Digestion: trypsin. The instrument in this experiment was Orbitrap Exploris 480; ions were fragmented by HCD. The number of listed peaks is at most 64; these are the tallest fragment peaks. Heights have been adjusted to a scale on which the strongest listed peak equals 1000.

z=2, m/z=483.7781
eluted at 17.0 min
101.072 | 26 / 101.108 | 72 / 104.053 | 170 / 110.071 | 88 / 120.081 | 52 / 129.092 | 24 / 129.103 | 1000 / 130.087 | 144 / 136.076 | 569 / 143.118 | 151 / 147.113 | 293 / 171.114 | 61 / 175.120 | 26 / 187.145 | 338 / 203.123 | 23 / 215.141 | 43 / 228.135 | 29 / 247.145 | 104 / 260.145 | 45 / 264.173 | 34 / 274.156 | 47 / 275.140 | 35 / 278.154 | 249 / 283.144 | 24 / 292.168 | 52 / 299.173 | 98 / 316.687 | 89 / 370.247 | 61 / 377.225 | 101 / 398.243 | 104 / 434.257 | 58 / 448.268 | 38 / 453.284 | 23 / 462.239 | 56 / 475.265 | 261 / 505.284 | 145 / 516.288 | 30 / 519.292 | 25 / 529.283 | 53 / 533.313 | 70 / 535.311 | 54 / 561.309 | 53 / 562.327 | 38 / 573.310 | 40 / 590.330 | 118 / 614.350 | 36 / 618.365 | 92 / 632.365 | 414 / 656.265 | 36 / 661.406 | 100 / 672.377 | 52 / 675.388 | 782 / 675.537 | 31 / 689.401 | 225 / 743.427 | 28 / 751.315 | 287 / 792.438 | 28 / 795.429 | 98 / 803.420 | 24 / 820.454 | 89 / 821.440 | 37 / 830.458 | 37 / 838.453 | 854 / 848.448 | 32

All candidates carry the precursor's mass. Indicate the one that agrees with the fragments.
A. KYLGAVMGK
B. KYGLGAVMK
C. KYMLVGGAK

Answer: B (KYGLGAVMK). The counts of b and y ions that match are 9 for A, 12 for B and 5 for C.

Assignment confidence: near certain
Interpreted peaks: [(129.10, "y1-H2O+"), (838.45, "y8+"), (675.39, "y7+"), (136.08, "Imm-Y"), (147.11, "y1+"), (475.27, "p-NH3++"), (278.15, "y2+"), (689.40, "b7+"), (104.05, "Imm-M"), (143.12, "int GL-CO"), (505.28, "y5+"), (130.09, "y1-NH3+"), (590.33, "b6+"), (377.23, "y3+"), (661.41, "a7+"), (299.17, "int GLGA"), (618.37, "y6+"), (820.45, "b8+"), (101.11, "a1+"), (171.11, "int GL"), (672.38, "b7-NH3+"), (292.17, "b2+"), (274.16, "b2-H2O+"), (260.15, "y2-H2O+"), (573.31, "b6-NH3+"), (275.14, "b2-NH3+"), (264.17, "a2+"), (228.14, "int GLG"), (519.29, "b5+"), (803.42, "b8-NH3+")]